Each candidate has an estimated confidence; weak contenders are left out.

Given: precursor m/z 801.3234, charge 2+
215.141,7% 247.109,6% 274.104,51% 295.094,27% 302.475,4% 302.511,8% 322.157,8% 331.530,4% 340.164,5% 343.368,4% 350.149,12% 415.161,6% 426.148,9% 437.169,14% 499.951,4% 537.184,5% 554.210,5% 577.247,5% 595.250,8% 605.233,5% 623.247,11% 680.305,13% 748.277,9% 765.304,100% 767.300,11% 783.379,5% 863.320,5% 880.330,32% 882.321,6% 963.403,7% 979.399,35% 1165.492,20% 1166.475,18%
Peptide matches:
- SGEYWVDPNQGC(cys)K	0.90
Formula: C67H96N18O24S2; Calculated monoisotopic mass: 1600.6286 Da; Precursor error: +2.3 ppm; Backbone bonds with an ion: 7 of 12; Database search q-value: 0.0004; Protein match: Collagen alpha-1(III) chain (COL3A1, P02461); Organism: Homo sapiens; Precursor neutral mass: 1600.632 Da; Residues whose order the peaks leave open: S1-E3, P8-N9, G11-K13
Annotated peaks:
| m/z | ion |
|---|---|
| 274.10 | b3 |
| 322.16 | int. YW-CO |
| 340.16 | int. PNQ |
| 350.15 | int. YW |
| 426.15 | y3 |
| 437.17 | b4 |
| 537.18 | y4-NH3 |
| 554.21 | y4 |
| 595.25 | a5 |
| 605.23 | b5-H2O |
| 623.25 | b5 |
| 748.28 | y6-NH3 |
| 765.30 | y6 |
| 880.33 | y7 |
| 979.40 | y8 |

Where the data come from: Species sampled: Homo sapiens. Conditions of this sample: method: label-free LC-MS/MS, Q Exactive HF-X. Protease: trypsin. Dissociation method: HCD.